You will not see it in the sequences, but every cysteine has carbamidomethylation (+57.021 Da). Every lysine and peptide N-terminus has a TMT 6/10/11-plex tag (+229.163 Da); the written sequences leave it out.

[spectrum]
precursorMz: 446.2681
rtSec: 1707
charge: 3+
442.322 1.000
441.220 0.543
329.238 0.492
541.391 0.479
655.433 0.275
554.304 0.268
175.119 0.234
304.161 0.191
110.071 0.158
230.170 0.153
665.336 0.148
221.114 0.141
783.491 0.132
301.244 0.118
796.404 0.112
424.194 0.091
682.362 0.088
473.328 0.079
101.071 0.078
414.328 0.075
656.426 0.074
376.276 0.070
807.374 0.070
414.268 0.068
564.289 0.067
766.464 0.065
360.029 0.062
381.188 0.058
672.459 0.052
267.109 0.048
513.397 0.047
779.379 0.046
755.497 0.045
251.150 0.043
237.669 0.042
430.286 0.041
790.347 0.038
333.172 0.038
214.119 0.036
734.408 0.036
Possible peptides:
1. VLVNQLHER	high, 99%
Theoretical neutral mass: 1335.7826 Da
Bond coverage: 8 of 8
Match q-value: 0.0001
Precursor neutral mass: 1335.782 Da
Annotated peaks: 101.071: immonium Q, 110.071: immonium H, 175.119: y1, 214.119: int. VN, 221.114: y3++, 230.170: cleaved tag, 251.150: int. LH, 267.109: int. HE, 301.244: a1, 304.161: y2, 329.238: b1, 333.172: y5-NH3++, 414.328: a2, 424.194: y3-NH3, 441.220: y3, 442.322: b2, 513.397: a3, 541.391: b3, 554.304: y4, 655.433: b4, 665.336: y5-NH3, 682.362: y5, 755.497: a5, 766.464: b5-NH3, 779.379: y6-NH3, 783.491: b5, 796.404: y6

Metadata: The sample was sourced from Felis catus. Recorded for this sample: material: kidney medulla. Proteolysis was carried out with trypsin. The mass spectrometer was Orbitrap Fusion Lumos.